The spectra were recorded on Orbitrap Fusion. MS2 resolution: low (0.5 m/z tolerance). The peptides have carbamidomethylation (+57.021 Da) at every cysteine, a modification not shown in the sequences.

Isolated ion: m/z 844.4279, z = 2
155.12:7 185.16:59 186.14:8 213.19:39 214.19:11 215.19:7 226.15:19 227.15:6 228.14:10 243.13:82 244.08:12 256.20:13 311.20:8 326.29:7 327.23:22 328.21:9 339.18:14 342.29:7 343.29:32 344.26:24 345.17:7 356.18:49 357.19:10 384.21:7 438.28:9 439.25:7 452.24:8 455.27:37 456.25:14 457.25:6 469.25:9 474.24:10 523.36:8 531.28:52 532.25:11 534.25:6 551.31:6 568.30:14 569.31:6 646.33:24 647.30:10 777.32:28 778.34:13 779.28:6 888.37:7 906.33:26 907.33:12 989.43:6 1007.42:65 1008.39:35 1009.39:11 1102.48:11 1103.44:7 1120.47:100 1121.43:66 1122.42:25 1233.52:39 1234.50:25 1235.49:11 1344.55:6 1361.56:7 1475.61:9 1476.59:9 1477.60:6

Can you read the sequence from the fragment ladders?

Neutral mass 1686.841 Da (precursor m/z 844.4279, 2+).

The y-ion series, read from the C-terminus, with a start of 19.018 (water plus a proton):
y 155.12: +136.10 = unidentified residues
y 256.20: +101.08 = T
y 343.29: +87.09 = S
y 474.24: +130.95 = M
y 531.28: +57.04 = G
y 646.33: +115.05 = D
y 777.32: +130.99 = M
y 906.33: +129.01 = E
y 1007.42: +101.09 = T
y 1120.47: +113.05 = L/I
y 1233.52: +113.05 = L/I
y 1361.56: +128.04 = K/Q
y 1475.61: +114.05 = N
From the final y ion to the full peptide (MH+): 212.24 = a mass that would fit D + P, or L/I + V

In the b series, reading runs from the N-terminus and begins at a proton (1.007):
b2 213.19: +212.18 = a mass that would fit D + P, or L/I + V
b3 327.23: +114.04 = N
b4 455.27: +128.04 = K/Q
b5 568.30: +113.03 = L/I

So far the sequence reads [212.18]N(K/Q)LLTEMDGMST[136.10], with masses in place of the unread parts. L stands for leucine or isoleucine, which have the same mass.

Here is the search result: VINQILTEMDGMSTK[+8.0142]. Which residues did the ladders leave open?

The gap of 212.18 is VI, calculated 212.152.
The gap of 136.10 is K[+8.0142], calculated 136.109.
Calculated mass 1686.841 Da; observed 1686.841 Da.

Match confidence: very strong, 99%
Peak assignments: y1 +K[+8.0142] 155.12, y2 +T 256.20, y3 +S 343.29, y4 +M 474.24, y5 +G 531.28, y6 +D 646.33, y7 +M 777.32, y8 +E 906.33, y9 +T 1007.42, y10 +L 1120.47, y11 +I 1233.52, y12 +Q 1361.56, y13 +N 1475.61, b2 +VI 213.19, b3 +N 327.23, b4 +Q 455.27, b5 +I 568.30, y3-NH3 326.29, y8-H2O 888.37, y9-H2O 989.43, y10-H2O 1102.48, y12-NH3 1344.55, b4-NH3 438.28, b5-NH3 551.31, a2 185.16, y5 13C 532.25, b5 13C 569.31, y6 13C 647.30, y7 13C 778.34, y8 13C 907.33, y9 13C 1008.39, y10 13C 1121.43, y11 13C 1234.50, y13 13C 1476.59